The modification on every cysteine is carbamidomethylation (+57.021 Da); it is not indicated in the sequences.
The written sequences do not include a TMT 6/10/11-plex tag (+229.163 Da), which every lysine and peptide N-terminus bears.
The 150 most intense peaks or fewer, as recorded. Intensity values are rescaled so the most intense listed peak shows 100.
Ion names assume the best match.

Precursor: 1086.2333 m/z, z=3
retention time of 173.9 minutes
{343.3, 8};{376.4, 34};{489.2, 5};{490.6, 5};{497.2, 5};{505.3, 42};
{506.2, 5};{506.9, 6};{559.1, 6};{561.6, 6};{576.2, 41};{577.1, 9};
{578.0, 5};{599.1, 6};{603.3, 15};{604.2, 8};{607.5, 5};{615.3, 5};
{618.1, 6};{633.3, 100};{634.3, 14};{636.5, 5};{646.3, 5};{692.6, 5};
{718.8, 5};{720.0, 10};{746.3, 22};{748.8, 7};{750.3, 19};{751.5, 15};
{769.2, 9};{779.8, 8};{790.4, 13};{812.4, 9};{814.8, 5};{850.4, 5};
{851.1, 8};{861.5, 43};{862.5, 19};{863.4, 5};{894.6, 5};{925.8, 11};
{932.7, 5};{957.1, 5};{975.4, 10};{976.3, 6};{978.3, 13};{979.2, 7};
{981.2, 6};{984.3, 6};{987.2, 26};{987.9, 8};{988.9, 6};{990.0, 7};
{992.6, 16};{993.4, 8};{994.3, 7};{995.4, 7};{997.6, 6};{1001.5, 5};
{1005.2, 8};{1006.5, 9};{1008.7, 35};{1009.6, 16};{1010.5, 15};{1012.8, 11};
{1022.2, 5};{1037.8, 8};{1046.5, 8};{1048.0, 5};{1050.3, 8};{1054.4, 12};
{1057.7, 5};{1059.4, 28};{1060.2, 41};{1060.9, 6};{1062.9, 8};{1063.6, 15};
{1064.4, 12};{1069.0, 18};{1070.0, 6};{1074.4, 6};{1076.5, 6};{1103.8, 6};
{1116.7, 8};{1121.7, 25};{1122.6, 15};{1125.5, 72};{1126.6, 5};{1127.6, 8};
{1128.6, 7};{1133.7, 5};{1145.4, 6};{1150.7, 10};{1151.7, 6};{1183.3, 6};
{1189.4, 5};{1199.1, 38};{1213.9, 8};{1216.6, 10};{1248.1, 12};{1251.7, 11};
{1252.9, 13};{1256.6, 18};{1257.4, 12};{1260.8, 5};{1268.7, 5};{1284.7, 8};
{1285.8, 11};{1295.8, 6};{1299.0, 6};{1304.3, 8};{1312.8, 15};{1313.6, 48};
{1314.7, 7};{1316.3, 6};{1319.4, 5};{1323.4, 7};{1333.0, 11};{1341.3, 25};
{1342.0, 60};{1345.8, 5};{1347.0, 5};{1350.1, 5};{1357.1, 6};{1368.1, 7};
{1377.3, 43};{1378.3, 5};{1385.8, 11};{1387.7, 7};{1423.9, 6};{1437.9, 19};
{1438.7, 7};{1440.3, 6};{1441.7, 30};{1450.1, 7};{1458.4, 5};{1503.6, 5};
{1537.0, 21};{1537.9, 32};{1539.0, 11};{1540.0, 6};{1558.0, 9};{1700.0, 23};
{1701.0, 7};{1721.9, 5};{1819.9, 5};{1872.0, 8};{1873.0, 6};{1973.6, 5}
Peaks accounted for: y4 633.3, b19++ 1125.5, y6 861.5, y2 505.3, y3 576.2, y7 1008.7, y1 376.4, b25++ 1441.7, b17++ 987.2, y8 1121.7, b23++ 1341.3, b14 1700.0, y5 746.3, b13 1537.0, b4 750.3, b12 1437.9, y6 isotope 862.5, b21++ 1256.6, b7 992.6, y7 isotope 1009.6, y8 isotope 1122.6, b3 603.3, b22++ 1312.8, b8 1063.6, y4 isotope 634.3, b17-H2O++ 978.3, y17++ 1054.4, b8 isotope 1064.4, b10 1251.7, y10 1385.8, b9 1150.7, y21-H2O++ 1216.6, b13++ 769.2, y3 isotope 577.1, y12 1558.0, b7 isotope 993.4, b1 343.3, y9 1284.7, b16 1872.0, b14 isotope 1701.0, b12 isotope 1438.7, b9 isotope 1151.7, b16 isotope 1873.0, y2 isotope 506.2, y14 1819.9
Candidates: {"LFIFGGQASTGEVYGDTYLFDLGAEK": "99%"}
Modifications: only the fixed ones
Calculated monoisotopic mass: 3255.6745 Da
Error: +1.1 ppm
Explained intensity: 48%
Backbone bonds with an ion: 20 of 25
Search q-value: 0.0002
From protein: Serine/threonine-protein phosphatase (PAPYR_7373, A0ABQ8UFR1)
Protein's organism: Paratrimastix pyriformis
Stretches of unproven order: F2-I3, G5-Q7, G11-E12, G15-D16

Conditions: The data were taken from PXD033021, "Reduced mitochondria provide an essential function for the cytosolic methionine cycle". Origin (species): Paratrimastix pyriformis. Recorded for this sample: material: cells; tmt channels: differential centrifugation subcellular fractions (LOPIT). Proteins were proteolysed with trypsin. Instrument: Orbitrap Fusion (fragmentation by CID). Fragment m/z values are accurate only to about 0.5.